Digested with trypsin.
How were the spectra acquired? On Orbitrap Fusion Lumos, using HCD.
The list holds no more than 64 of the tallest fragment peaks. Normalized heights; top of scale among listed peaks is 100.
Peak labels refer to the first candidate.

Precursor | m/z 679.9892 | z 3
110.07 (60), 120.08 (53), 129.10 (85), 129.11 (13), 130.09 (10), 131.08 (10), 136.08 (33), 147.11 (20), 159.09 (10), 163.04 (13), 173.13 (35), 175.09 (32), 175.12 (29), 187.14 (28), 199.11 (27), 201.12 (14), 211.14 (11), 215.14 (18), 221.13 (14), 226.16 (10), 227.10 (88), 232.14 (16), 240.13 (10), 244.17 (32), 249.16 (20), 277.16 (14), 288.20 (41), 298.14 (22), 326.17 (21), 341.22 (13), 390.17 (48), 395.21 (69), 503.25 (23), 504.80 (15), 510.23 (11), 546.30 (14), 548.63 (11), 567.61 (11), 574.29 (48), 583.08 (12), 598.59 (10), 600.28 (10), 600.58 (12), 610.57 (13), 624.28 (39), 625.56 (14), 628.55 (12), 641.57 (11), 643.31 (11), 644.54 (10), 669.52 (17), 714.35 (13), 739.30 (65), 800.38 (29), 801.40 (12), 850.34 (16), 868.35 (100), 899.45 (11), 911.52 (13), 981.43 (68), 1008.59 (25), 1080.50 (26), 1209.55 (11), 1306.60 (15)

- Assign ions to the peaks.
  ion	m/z
y1	175.12
y2	232.14
y3	395.21
y4	510.23
y5	624.28
y6	739.30
y7	868.35
y8	981.43
y9	1080.50
y10	1209.55
y11	1306.60
y7-H2O	850.34
b6-H2O	643.31
b7-H2O	714.35
a2	131.08
int(APE)	298.14
int(PEV)	326.17
int(PEY)	390.17
int(PEYL)	503.25
int(PEYLA)	574.29
Imm-R	129.11
Imm-Y	136.08

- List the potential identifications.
  1. GTPEYLAPEVLEDNDYGR: very high, 99%

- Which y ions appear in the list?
  y1, y2, y3, y4, y5, y6, y7, y8, y9, y10 and y11.

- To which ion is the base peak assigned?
  The signal at m/z 868.35 is annotated y7: the last 7 residues (EDNDYGR), charge 1+.

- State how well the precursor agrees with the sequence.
  Computed m/z 679.9848, giving +6.4 ppm error.

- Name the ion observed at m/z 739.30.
  mz=739.30; ion=y6; description=the last 6 residues (DNDYGR), charge 1+